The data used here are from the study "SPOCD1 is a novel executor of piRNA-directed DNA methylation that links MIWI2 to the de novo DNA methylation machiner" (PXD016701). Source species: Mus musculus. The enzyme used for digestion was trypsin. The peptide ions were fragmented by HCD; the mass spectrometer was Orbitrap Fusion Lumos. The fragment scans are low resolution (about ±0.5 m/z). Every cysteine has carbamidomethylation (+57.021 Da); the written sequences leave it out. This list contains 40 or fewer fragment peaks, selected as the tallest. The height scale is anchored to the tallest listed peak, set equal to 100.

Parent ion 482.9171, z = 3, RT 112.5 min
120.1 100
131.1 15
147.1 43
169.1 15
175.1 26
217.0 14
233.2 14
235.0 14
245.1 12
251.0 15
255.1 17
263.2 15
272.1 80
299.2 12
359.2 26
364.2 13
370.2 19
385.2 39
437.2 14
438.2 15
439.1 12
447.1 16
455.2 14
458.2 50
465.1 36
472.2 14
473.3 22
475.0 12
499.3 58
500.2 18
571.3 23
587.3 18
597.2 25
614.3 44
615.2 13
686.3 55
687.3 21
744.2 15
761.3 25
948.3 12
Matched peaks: 120.1: imm(F) | 169.1: a2 | 175.1: y1 | 255.1: y2-17 | 272.1: y2 | 385.2: y3 | 458.2: b4 | 475.0: b8^2+ | 499.3: y4 | 500.2: y4 iso1 | 571.3: b5 | 597.2: y5-17 | 614.3: y5 | 615.2: y5 iso1 | 686.3: b6 | 687.3: b6 iso1 | 761.3: y6 | 948.3: b8
Rank 1: VPFNIDFDNLPR
Probability: 99%
Modifications: none
Calculated monoisotopic mass: 1445.7303 Da
Precursor error: -0.6 ppm
Bonds covered: 8 of 11
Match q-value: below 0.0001
From protein: E3 ubiquitin-protein ligase RNF213 (Rnf213, E9Q555)
Position in protein: 2320-2331
Order not shown by the fragments: V1-N4